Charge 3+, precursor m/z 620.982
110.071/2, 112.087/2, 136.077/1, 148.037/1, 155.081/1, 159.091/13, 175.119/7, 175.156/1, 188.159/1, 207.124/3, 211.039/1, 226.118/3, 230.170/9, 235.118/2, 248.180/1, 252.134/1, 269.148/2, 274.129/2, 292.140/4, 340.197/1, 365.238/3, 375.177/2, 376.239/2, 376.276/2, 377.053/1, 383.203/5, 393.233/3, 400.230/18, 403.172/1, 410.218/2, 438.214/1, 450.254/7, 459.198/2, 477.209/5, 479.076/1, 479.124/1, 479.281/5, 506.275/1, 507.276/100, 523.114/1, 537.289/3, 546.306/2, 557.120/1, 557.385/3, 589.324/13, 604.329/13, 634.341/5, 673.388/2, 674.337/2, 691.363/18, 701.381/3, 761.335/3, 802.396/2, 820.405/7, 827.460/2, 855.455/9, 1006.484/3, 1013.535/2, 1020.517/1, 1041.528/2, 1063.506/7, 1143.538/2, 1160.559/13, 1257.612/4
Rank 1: (tmt)-YGGPPPGWEGPHPQR
Confidence: confident, 99%
Chemical formula: C83[13C]4H122N23[15N]O22; Calculated monoisotopic mass: 1859.9270 Da; Backbone bonds with an ion: 13 of 14; Species: Mus musculus; Order taken from the database: P13-Q14
Fragment assignments: imm. H (110.071) | imm. R-17 (112.087) | imm. Y (136.077) | GP internal (155.081) | imm. W (159.091) | y1 (175.119) | PH-28 internal (207.124) | PQ internal (226.118) | intact tag (230.170) | PH internal (235.118) | GPP internal (252.134) | y4^2+ (269.148) | GPH internal (292.140) | a1 (365.238) | y3-17 (383.203) | b1 (393.233) | y3 (400.230) | PPGW internal (438.214) | b2 (450.254) | a3 (479.281) | b3 (507.276) | y4 (537.289) | b4 (604.329) | y5 (634.341) | a5 (673.388) | y6-17 (674.337) | y6 (691.363) | b5 (701.381) | y7-18 (802.396) | y7 (820.405) | a7 (827.460) | b7 (855.455) | y8 (1006.484) | a8 (1013.535) | b8 (1041.528) | y9 (1063.506) | y10-17 (1143.538) | y10 (1160.559) | y11 (1257.612)

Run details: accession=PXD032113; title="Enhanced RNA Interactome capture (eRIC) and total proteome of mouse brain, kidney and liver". The biological source of the sample is Mus musculus. Experimental condition: strain: C57BL/6J; genotype: wild type. The proteins had been digested by trypsin. The measurements were made on Orbitrap Fusion Lumos.